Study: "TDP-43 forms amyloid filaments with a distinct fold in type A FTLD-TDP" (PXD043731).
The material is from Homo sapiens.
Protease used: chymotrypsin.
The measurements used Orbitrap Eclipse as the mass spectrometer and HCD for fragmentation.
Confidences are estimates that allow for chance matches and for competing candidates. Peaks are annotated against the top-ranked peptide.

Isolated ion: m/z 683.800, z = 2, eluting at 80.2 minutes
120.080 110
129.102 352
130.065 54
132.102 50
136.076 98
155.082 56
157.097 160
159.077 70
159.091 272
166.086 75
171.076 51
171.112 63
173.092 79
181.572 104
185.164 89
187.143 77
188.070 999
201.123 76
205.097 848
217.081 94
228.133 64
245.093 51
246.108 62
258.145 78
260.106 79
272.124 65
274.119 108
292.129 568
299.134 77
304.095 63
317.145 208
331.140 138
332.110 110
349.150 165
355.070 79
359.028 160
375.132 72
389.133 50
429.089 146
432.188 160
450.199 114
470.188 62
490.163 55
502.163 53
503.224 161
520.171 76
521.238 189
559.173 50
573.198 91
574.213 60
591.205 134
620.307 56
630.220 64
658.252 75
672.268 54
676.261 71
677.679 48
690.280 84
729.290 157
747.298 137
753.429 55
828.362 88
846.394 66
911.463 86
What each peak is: 205.10 y1, 292.13 y2, 129.10 a2, 159.09 Imm-W, 317.15 int. ATGS, 521.24 y5, 349.15 y3, 503.22 y5-H2O, 157.10 b2, 432.19 y4-H2O, 729.29 b8-H2O, 331.14 y3-H2O, 747.30 b8, 450.20 y4, 332.11 int. TDD, 274.12 y2-H2O, 217.08 int. TD, 828.36 b9-H2O, 173.09 int. AT, 260.11 int. GMA, 258.15 b3, 201.12 int. VT, 658.25 b7-H2O, 375.13 int. DGMA, 676.26 b7, 159.08 int. TG, 304.10 int. DGM, 171.11 int. AV, 246.11 int. TGS, 470.19 b5-H2O, 155.08 int. AT-H2O, 620.31 y6, 389.13 int. TDDG
Top hit: GVTDDGMAVATGSW (0.99)
Molecular formula: C57H87N15O22S | Calculated monoisotopic mass: 1365.5871 Da | Intensity explained: 60% | Backbone bonds with an ion: 9 of 13 | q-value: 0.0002 | Observed mass: 1365.585 Da | Stretches of unproven order: G1-V2, D4-M7